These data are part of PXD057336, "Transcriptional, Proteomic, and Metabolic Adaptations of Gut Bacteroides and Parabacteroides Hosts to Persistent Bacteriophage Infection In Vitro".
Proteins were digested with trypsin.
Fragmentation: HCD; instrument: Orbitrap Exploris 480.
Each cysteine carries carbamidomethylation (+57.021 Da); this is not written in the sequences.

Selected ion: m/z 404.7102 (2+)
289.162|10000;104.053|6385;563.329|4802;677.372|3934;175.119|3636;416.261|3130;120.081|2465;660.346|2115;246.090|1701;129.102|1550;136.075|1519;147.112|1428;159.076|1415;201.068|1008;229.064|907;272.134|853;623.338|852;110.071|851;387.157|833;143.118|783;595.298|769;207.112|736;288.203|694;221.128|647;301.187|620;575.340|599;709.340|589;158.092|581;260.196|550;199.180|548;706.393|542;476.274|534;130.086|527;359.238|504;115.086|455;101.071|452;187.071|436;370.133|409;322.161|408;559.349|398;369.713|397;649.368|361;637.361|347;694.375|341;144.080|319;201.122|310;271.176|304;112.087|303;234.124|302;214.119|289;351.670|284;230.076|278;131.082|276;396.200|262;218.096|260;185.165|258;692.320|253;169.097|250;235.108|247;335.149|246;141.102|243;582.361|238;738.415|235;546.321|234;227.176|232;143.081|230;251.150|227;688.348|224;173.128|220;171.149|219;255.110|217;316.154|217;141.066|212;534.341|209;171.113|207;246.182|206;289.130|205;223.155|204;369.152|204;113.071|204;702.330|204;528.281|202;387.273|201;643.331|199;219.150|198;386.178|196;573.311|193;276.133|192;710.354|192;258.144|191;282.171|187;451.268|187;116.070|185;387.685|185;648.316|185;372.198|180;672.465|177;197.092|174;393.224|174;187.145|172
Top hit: MNFGALR 0.99
Mods: none
Molecular formula: C35H57N11O9S
Intensity explained: 43%
Observed mass: 807.406 Da
Ion assignments:
104.053 imm M
563.329 y5
677.372 y6
175.119 y1
416.261 y4
120.081 imm F
660.346 y6-NH3
246.090 b2
229.064 b2-NH3
288.203 y2
158.092 y1-NH3
359.238 y3
271.176 y2-NH3
112.087 imm R-NH3
396.200 parent-NH3^2
218.096 a2
276.133 internal FGA
282.171 y5^2